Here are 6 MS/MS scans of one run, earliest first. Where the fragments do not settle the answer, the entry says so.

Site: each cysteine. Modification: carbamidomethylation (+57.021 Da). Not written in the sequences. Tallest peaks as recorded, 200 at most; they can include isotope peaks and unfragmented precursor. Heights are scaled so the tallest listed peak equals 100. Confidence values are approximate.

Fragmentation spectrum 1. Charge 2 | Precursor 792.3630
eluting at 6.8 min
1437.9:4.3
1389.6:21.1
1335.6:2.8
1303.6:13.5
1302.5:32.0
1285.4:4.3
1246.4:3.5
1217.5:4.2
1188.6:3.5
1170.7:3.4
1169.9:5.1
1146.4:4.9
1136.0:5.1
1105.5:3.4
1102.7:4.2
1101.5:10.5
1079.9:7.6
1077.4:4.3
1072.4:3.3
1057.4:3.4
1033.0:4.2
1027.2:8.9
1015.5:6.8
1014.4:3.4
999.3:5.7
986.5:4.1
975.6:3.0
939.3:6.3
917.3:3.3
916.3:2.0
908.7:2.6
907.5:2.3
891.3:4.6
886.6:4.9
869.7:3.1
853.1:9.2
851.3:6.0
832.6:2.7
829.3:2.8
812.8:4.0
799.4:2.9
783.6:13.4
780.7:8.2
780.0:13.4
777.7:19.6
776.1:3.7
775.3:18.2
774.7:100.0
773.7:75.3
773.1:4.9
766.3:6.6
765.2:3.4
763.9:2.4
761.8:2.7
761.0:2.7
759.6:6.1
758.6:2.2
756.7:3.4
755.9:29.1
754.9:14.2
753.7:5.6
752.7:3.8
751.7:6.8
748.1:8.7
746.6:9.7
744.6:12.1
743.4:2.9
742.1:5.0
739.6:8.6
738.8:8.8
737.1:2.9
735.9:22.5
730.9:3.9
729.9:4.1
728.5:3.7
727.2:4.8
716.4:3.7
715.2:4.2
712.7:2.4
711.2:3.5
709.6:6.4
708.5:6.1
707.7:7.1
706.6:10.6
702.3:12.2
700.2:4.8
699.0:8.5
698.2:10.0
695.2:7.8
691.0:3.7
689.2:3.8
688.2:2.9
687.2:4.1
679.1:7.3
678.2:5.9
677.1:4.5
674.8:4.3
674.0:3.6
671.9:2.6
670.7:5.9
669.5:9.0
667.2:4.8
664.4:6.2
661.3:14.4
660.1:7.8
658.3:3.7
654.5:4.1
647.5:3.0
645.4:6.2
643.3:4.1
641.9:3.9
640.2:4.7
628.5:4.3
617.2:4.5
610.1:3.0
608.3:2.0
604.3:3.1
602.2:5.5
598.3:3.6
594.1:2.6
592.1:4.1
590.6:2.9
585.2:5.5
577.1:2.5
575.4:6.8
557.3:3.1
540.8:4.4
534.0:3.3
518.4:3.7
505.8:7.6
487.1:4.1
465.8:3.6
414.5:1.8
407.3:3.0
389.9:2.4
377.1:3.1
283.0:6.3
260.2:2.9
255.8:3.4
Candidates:
1. GHSGGSSGGGGGGSGGGPGIK [90%]
Intensity explained: 13%; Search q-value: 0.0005; Organism: Mus musculus; Observed mass: 1582.711 Da
Fragment ions: 1302.5 y18, 1389.6 y19, 754.9 y20-18^2, 1303.6 y18 iso1, 783.6 p-18^2, 1101.5 y15, 999.3 b14, 585.2 y7, 1188.6 y16, 1014.4 y14, 260.2 y2

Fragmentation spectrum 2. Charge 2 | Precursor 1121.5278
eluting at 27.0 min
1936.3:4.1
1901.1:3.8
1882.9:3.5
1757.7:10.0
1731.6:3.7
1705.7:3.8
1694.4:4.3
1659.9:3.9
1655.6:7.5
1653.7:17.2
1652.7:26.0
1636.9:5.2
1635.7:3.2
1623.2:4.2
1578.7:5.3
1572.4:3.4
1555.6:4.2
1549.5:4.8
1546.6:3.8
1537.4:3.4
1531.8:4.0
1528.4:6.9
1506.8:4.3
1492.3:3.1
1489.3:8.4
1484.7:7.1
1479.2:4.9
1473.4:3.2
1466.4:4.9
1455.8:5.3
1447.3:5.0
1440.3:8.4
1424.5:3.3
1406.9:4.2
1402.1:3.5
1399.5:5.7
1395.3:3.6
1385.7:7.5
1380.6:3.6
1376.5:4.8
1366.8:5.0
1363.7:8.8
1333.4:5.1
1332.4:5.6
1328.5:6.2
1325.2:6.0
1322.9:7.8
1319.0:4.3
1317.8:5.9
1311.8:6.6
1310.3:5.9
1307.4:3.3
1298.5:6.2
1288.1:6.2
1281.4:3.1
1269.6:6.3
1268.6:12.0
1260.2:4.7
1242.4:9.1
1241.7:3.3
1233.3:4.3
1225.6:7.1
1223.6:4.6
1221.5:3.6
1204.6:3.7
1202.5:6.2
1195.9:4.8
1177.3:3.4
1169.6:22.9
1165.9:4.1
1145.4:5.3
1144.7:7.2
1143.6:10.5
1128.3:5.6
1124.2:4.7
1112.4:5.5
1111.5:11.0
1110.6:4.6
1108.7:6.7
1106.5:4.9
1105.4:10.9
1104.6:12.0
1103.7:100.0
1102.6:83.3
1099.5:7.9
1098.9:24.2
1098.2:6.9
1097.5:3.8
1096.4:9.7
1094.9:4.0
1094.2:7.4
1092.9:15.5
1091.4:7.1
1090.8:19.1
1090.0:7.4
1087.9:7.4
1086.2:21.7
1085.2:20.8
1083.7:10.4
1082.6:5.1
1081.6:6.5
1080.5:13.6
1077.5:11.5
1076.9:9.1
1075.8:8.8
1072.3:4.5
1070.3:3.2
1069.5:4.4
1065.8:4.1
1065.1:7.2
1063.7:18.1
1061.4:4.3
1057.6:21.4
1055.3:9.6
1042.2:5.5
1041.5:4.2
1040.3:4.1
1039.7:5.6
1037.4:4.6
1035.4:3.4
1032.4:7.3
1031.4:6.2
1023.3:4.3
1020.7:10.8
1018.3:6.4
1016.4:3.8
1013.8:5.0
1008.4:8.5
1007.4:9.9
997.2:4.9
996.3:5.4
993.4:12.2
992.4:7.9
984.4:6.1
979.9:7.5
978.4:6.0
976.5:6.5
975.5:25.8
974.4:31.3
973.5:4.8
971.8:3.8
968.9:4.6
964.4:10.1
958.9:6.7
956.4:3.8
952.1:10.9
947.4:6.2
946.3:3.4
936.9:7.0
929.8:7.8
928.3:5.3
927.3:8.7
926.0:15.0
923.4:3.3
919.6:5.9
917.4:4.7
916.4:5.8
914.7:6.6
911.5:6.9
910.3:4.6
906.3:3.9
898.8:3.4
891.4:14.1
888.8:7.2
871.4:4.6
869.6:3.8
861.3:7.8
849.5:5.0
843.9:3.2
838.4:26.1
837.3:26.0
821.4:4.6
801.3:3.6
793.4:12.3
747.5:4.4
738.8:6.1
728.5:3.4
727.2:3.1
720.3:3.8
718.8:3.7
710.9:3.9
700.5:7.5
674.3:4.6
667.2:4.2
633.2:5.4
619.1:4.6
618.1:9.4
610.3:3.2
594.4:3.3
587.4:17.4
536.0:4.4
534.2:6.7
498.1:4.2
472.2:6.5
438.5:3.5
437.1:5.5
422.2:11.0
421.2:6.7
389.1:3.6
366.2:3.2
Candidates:
1. KGSSETPATDVFSSTEEGEKR [90%]
Intensity explained: 11%; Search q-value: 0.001; Organism: Mus musculus; Observed mass: 2241.041 Da
Fragment ions: 974.4 b10, 1652.7 y15, 1169.6 y10, 1057.6 y20^2, 1653.7 y15 iso1, 1268.6 y11, 618.1 y5, 1484.7 y13, 1269.6 y11 iso1, 1202.5 b12-18, 619.1 y5 iso1, 1555.6 y14, 956.4 b10-18, 1882.9 y17

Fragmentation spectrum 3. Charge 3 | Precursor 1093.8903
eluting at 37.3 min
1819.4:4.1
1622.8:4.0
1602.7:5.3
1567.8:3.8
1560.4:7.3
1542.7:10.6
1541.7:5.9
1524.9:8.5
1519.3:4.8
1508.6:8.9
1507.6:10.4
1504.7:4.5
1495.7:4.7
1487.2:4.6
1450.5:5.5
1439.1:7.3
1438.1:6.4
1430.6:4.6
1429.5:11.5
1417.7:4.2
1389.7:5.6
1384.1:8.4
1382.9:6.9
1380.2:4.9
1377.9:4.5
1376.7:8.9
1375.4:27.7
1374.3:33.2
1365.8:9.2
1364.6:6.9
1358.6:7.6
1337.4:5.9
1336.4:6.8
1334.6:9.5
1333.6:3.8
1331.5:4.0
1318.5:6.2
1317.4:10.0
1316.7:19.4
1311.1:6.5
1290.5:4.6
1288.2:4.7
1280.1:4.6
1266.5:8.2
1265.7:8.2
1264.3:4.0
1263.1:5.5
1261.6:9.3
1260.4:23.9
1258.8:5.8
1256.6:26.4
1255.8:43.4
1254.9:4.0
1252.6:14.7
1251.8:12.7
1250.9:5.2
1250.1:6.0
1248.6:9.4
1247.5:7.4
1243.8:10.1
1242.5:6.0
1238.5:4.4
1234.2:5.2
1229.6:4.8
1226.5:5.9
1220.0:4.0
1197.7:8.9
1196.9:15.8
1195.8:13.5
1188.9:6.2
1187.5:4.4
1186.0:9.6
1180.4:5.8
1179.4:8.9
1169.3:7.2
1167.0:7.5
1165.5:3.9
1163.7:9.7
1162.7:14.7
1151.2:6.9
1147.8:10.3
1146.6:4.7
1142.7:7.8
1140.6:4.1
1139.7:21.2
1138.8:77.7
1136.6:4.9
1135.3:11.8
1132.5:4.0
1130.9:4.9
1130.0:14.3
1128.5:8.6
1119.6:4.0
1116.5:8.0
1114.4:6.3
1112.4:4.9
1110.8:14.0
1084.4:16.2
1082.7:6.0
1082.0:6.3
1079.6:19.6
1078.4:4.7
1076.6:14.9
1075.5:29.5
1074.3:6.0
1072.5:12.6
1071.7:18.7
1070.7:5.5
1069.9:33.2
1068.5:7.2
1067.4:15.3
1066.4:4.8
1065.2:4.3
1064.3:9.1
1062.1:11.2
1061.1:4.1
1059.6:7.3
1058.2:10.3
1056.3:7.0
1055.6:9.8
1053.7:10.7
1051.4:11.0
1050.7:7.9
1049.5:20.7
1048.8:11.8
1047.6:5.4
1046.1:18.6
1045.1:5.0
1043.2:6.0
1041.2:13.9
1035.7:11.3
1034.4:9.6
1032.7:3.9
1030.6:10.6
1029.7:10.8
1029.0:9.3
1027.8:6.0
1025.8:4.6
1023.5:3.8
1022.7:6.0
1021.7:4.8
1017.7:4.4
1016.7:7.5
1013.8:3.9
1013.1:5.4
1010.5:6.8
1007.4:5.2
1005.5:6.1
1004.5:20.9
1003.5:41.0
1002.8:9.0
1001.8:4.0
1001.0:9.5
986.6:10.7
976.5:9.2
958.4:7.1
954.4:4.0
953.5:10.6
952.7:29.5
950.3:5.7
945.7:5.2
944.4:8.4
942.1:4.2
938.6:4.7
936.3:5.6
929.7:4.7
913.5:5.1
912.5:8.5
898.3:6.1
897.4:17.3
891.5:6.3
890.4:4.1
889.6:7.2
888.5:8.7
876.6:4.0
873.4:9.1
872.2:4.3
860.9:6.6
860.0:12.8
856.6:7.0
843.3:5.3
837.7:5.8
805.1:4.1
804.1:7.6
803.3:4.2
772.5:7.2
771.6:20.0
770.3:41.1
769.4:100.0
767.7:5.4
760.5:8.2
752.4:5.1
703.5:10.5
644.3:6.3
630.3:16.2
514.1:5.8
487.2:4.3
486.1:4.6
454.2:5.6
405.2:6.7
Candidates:
1. KIYQNIQDGSLDLDAAESGVQHKPSAPQGGR [50%]
2. KIYQNIQDGSLDLNAAESGVQHKPSAPQGGR via the M+1 peak [40%]
Observed mass: 3278.649 Da
Fragment ions for the leading candidate: 769.4 y8, 1138.8 y23^2, 1255.8 b23^2, 770.3 y8 iso1, 1003.5 b8, 1374.3 y27^2, 1260.4 b11 or y25^2, 1004.5 b8 iso1, 897.4 y9, 1196.9 y24^2, 1067.4 y21^2, 1162.7 y11, 1110.8 y22^2, 703.5 y14^2, 1317.4 y26^2, 1163.7 y11 iso1, 1034.4 y10, 1001.0 b19-18^2, 873.4 b16^2, 888.5 b7, 1524.9 b29^2, 1384.1 b26^2, 760.5 b6, 405.2 b3, 898.3 y9 iso1, 514.1 y5

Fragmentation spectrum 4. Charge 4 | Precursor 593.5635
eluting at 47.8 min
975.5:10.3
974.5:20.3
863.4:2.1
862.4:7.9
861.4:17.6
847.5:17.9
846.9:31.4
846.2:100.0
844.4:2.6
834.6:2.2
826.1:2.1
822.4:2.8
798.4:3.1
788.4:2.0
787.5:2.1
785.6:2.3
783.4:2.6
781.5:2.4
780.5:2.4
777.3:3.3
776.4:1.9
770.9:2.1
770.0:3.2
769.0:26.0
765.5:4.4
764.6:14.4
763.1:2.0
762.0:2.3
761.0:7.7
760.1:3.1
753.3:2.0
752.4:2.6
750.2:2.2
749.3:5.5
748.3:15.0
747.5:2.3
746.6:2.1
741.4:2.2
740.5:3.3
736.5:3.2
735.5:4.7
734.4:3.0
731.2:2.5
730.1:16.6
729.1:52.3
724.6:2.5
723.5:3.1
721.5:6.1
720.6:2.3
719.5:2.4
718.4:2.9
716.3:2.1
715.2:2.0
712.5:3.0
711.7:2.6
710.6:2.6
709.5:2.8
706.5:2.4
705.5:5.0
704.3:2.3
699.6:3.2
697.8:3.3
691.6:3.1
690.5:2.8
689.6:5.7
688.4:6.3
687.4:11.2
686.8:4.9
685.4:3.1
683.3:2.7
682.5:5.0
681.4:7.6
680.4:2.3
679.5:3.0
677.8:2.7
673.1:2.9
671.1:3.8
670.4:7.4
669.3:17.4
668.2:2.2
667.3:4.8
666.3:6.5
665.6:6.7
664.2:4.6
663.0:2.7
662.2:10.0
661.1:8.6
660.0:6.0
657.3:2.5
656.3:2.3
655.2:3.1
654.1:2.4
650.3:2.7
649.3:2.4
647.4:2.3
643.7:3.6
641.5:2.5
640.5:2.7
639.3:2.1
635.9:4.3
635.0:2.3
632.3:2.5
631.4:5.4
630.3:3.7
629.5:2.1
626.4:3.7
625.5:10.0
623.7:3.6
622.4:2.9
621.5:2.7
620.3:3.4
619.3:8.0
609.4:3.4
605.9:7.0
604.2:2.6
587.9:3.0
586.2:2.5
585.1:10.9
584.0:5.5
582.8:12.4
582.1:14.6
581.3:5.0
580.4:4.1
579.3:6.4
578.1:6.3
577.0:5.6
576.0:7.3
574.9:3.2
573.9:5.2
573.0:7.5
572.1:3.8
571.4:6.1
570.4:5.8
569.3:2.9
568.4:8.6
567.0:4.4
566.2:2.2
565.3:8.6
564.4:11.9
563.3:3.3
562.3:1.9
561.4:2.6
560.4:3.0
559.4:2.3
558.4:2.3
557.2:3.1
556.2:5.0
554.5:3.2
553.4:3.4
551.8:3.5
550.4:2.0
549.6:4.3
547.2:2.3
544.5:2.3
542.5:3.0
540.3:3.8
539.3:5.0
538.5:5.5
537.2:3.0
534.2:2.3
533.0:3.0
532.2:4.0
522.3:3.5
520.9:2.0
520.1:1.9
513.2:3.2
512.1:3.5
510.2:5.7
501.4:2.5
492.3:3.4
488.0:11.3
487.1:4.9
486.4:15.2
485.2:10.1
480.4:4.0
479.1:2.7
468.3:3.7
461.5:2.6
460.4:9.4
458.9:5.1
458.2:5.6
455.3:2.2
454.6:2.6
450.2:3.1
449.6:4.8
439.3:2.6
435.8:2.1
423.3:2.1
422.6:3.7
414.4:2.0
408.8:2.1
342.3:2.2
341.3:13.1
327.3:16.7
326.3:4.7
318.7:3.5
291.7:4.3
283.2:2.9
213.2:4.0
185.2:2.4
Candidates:
1. NKQNPVYAPLYFPEELHRR [99%]
Intensity explained: 18%; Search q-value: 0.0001; Organism: Mus musculus; Observed mass: 2370.225 Da
Fragment ions: 846.2 y13^2, 729.1 y11^2, 486.4 y11^3, 764.6 y12^2, 341.3 b6^2, 485.2 b4, 844.4 b7

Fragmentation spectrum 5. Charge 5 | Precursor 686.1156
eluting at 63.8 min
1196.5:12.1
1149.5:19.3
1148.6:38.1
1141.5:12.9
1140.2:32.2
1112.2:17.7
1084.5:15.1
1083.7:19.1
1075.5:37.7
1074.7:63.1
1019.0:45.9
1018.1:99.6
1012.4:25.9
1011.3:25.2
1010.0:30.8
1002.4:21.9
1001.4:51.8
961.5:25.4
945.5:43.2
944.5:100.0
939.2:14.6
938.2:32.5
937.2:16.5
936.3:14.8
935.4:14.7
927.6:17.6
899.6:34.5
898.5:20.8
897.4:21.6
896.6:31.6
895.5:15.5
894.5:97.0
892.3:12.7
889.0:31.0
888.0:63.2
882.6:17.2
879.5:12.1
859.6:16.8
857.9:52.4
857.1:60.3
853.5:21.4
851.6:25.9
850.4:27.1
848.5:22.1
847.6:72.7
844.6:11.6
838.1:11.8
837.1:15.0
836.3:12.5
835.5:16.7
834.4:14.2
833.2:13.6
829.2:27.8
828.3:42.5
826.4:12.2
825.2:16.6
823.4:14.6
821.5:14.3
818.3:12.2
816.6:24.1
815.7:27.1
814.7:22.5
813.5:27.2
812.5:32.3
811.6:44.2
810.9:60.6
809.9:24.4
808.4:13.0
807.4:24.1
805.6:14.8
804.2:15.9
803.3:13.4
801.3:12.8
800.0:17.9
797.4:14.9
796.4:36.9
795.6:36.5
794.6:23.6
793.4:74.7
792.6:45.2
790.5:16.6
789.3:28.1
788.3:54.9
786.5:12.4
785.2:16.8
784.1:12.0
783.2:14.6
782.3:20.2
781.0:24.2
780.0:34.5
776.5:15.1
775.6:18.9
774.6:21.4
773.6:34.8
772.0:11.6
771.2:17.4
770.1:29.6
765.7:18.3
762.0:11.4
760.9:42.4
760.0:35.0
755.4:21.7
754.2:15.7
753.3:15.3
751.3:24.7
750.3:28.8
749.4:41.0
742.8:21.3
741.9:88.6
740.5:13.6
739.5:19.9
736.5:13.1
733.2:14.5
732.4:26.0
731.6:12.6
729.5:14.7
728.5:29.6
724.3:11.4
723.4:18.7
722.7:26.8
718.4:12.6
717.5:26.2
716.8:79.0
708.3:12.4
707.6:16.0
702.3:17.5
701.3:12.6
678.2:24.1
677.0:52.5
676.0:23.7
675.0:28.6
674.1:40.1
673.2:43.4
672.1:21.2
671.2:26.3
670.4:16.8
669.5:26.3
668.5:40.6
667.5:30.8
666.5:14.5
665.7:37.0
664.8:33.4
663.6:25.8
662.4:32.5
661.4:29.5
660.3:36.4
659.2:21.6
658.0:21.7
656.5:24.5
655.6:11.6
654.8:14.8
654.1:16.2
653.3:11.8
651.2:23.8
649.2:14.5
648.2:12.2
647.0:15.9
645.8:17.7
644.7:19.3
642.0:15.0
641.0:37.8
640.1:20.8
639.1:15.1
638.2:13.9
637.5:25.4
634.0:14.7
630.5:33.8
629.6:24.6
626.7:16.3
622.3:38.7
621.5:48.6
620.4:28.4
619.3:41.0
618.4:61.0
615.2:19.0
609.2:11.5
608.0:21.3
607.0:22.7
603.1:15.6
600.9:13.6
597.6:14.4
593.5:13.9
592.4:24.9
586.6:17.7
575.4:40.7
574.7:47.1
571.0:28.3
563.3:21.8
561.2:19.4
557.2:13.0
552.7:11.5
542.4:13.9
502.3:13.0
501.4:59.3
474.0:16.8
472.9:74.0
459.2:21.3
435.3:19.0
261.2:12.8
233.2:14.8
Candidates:
1. LFPSGLDQKDMHGDSEYNIMFGPDICGPGTK [90%]
Intensity explained: 12%; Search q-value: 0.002; Organism: Mus musculus; Observed mass: 3425.542 Da
Fragment ions: 944.5 y9, 1018.1 b18^2, 847.6 y8, 1074.7 b19^2, 1001.4 y10, 945.5 y9 iso1, 1148.6 y11, 1140.2 b20^2, 732.4 y7, 848.5 y8 iso1, 1002.4 y10 iso1, 459.2 y5, 1149.5 y11 iso1, 835.5 y15^2, 261.2 b2, 879.5 b16^2

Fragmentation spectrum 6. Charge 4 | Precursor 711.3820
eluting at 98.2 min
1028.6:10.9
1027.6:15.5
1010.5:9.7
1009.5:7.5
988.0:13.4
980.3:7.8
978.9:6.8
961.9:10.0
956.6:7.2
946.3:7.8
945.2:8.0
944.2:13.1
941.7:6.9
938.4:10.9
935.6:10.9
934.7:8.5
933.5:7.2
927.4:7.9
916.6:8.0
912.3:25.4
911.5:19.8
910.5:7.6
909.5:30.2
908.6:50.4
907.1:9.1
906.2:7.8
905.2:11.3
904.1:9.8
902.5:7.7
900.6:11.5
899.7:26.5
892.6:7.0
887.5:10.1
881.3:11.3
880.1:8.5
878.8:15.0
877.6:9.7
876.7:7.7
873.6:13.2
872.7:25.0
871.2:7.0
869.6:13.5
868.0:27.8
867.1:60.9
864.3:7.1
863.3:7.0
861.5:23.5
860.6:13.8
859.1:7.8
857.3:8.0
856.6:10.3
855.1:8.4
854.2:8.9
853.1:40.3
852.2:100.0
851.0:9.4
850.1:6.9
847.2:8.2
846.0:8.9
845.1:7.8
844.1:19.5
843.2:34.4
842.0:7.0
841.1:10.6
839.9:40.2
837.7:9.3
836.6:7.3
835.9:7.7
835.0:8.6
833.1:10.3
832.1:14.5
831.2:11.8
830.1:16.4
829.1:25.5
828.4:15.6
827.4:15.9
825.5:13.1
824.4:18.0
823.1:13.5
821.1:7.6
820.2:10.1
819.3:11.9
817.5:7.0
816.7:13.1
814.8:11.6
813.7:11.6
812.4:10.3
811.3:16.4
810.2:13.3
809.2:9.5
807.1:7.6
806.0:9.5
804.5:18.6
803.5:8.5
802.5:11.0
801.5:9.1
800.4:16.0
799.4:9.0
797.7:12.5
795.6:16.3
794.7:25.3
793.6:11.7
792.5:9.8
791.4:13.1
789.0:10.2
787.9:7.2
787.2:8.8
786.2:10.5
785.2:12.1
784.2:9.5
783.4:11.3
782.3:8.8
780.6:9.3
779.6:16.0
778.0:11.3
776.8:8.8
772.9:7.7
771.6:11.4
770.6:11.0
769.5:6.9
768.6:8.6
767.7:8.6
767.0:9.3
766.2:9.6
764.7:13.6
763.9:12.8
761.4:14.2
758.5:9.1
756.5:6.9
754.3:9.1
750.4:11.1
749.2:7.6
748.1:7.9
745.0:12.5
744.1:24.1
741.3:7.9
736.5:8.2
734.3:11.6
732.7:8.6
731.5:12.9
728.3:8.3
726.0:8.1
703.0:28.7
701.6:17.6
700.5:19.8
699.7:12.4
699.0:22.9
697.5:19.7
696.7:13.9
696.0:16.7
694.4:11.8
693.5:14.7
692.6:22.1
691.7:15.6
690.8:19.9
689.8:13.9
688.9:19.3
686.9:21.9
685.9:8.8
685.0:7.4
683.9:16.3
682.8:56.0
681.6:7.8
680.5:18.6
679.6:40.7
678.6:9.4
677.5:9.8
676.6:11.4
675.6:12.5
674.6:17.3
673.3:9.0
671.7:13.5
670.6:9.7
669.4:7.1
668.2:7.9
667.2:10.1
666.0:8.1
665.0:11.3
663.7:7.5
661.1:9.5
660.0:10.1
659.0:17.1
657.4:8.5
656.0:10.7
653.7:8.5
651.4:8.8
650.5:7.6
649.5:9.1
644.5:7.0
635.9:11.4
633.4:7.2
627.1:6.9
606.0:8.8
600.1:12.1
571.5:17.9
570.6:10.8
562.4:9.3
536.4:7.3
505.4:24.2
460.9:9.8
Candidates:
1. ILLLDEATSALDTESEAVVQAALDKAR [99%]
Intensity explained: 9%; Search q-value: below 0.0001; Observed mass: 2841.499 Da
Fragment ions: 852.2 y16^2, 908.6 y17^2, 679.6 y13^2, 1027.6 b10, 869.6 b8, 1028.6 b10 iso1, 673.3 y6, 956.6 b9

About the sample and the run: Sample origin: Mus musculus. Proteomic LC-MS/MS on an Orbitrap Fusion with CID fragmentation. The sample: material: pulmonary artery smooth muscle cells; treatment: hypoxia. The protease here was trypsin. Source instrument: Orbitrap Fusion ETD. Low-resolution MS/MS; allow 0.5 m/z on fragment masses.